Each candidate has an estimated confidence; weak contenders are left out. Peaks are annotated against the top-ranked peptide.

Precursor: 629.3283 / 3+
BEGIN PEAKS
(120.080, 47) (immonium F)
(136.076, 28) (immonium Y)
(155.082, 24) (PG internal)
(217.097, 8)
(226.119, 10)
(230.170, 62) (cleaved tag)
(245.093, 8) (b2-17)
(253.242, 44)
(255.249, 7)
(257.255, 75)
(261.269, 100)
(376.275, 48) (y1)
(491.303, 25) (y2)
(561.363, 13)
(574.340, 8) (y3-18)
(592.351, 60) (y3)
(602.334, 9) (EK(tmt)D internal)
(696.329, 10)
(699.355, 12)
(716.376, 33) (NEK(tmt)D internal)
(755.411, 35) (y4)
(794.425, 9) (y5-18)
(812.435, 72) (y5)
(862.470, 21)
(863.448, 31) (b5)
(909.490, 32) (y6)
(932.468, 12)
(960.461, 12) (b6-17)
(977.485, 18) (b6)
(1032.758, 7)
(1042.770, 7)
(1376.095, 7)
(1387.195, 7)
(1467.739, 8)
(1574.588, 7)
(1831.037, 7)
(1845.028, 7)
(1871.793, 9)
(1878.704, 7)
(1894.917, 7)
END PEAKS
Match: FNEK(tmt)DNPGYTDK(tmt)
Reliability: high
Modifications: a TMT 6/10/11-plex tag on K4 and a TMT 6/10/11-plex tag on K12; Molecular formula: C78[13C]8H130N18[15N]2O27; Error: +0.4 ppm; Bond coverage: 7 of 11; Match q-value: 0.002; Observed mass: 1884.963 Da

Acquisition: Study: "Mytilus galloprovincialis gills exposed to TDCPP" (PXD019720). Biological source: Mytilus galloprovincialis. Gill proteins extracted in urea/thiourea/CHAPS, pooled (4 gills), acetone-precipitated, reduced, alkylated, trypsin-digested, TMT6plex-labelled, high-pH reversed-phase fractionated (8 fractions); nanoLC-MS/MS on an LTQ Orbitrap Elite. The digest was prepared with trypsin. The instrument was LTQ Orbitrap Elite.